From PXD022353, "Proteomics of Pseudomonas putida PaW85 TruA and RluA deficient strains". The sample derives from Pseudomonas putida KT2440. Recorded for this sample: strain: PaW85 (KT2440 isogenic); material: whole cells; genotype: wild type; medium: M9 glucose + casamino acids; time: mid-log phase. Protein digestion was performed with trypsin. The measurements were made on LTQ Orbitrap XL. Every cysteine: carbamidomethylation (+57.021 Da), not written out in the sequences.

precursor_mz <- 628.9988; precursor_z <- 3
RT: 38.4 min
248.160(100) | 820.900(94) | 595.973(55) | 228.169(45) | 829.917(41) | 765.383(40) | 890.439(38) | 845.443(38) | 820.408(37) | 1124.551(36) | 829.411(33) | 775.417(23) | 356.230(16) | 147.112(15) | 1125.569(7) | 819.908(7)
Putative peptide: VKQYKNPHN[Deamidated]GEVIETK
How sure: strong
Molecular formula: C83H133N23O27
Monoisotopic mass: 1883.9741 Da
Share of listed intensity explained: 92%
Cleavages seen: 8 of 15
Neutral mass: 1883.975 Da
Residues whose order the peaks leave open: Y4-N6, P7-H8, G10-E14
Matched peaks:
y2: 248.160
y14-NH3++: 820.900
y15+++: 595.973
b2: 228.169
y14++ iso1: 829.917
y13++: 765.383
y8: 890.439
y14-H2O++: 820.408
y10: 1124.551
y14++: 829.411
y7: 775.417
b3: 356.230
y1: 147.112